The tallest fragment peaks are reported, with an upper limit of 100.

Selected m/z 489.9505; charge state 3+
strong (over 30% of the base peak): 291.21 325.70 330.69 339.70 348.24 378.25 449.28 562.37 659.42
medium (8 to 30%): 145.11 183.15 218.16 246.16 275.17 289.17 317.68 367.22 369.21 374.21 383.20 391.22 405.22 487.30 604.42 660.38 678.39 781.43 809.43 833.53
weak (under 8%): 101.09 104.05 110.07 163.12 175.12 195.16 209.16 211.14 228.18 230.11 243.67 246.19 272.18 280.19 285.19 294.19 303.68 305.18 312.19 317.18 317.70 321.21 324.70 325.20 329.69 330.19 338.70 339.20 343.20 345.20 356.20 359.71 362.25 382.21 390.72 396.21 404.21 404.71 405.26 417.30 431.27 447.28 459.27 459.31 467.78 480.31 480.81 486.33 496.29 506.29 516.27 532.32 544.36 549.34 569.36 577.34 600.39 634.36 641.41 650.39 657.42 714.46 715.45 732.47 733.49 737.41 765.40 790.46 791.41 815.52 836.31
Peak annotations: y1 +K[+144.1021] 291.21; y2 +G 348.24; y3 +T 449.28; y4 +L 562.37; y5 +P 659.42; y6 +M 790.46; b1 +[+144.1021]-K[+144.1021] 417.30; b1²⁺ 209.16; b2 +C[+57.0215] 577.34; b2²⁺ 289.17; b3 +T 678.39; b3²⁺ 339.70; b4 +M 809.43; b4²⁺ 405.22; y3-H2O 431.27; y4-H2O 544.36; y5-H2O 641.41; y5-H2O²⁺ 321.21; b3-H2O 660.38; b3-H2O²⁺ 330.69; b4-H2O²⁺ 396.21; a2 549.34; a3 650.39; a4 781.43; int. PL-CO 183.15; int. PL 211.14; int. PLT 312.19; imm. M 104.05; whole tag 145.11
Proposed sequence: [+144.1021]-K[+144.1021]C[+57.0215]TMPLTGK[+144.1021], very high
Modifications: an iTRAQ 4-plex tag on the N-terminus, an iTRAQ 4-plex tag on K1, carbamidomethylation on C2 and an iTRAQ 4-plex tag on K9
Error: -1.2 ppm
Backbone bonds with an ion: 8 of 8
Observed mass: 1466.830 Da
Residues the ladder does not order: none

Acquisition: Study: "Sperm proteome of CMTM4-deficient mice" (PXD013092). Species: Mus musculus. Sample conditions: material: sperm; itraq mix: Cmtm4 knockout and wild type. enzyme=trypsin. Analysis was carried out on Q Exactive.